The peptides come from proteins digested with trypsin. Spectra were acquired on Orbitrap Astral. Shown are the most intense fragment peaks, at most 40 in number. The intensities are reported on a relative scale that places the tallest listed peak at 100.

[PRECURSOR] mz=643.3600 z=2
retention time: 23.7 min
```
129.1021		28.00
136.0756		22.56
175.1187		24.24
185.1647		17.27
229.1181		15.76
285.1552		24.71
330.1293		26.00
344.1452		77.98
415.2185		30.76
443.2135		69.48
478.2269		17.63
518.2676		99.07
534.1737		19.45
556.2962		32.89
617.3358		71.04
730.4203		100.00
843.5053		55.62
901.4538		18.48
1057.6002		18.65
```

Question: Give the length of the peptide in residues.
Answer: Number of residues: 12.

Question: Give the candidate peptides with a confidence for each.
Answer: IDDVILVGGQTR
ID confidence: near certain

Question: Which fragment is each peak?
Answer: y1 = 175.12 | b2 = 229.12 | internal-DDV = 330.13 | b3 = 344.15 | a4 = 415.22 | b4 = 443.21 | y5 = 518.27 | b5 = 556.30 | y6 = 617.34 | y7 = 730.42 | y8 = 843.51 | y10 = 1057.60

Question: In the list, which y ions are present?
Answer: y1, y5, y6, y7, y8 and y10.

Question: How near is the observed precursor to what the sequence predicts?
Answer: Referenced to the computed m/z of 643.3592, the error is +1.3 ppm.